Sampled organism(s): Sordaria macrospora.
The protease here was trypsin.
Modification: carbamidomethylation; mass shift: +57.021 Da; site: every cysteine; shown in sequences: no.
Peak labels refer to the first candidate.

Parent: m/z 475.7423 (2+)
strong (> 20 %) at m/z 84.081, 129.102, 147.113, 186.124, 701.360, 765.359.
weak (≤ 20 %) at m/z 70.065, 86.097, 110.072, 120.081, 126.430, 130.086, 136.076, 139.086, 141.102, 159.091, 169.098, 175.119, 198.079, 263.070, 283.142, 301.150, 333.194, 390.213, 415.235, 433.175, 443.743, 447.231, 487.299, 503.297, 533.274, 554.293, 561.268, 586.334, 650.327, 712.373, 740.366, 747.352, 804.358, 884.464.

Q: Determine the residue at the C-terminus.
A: K, lysine.

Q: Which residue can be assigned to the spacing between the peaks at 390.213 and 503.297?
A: gap=113.084; residue=leucine or isoleucine (L/I); residue mass=113.084

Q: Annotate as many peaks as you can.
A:
y1-H2O+ 129.102
y6-CH4SO+ 701.360
imm(K-NH3) 84.081
y6+ 765.359
y1+ 147.113
b2+ 186.124
prec-CH4SO++ 443.743
y3+ 390.213
y1-NH3+ 130.086
y4+ 503.297
y7++ 447.231
imm(W) 159.091
y2+ 333.194
y5-CH4SO+ 586.334
y5+ 650.327
b2-NH3+ 169.098
imm(L/I) 86.097
int. DM[Oxidation]LG 433.175
b3+ 301.150
b6-CH4SO+ 554.293
a5+ 533.274
y7-CH4SO++ 415.235
b3-H2O+ 283.142
y6-H2O+ 747.352
b5+ 561.268

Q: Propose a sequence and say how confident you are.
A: GKDM[Oxidation]LGWK
Est. probability: 99%
Other candidates: n/a

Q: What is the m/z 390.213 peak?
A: For m/z 390.213, the assignment is y3+: the last 3 residues (GWK), charge 1+.

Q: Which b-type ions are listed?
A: b2, b3 and b5.

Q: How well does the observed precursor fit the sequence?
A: Expected m/z 475.7418; deviation +1.0 ppm.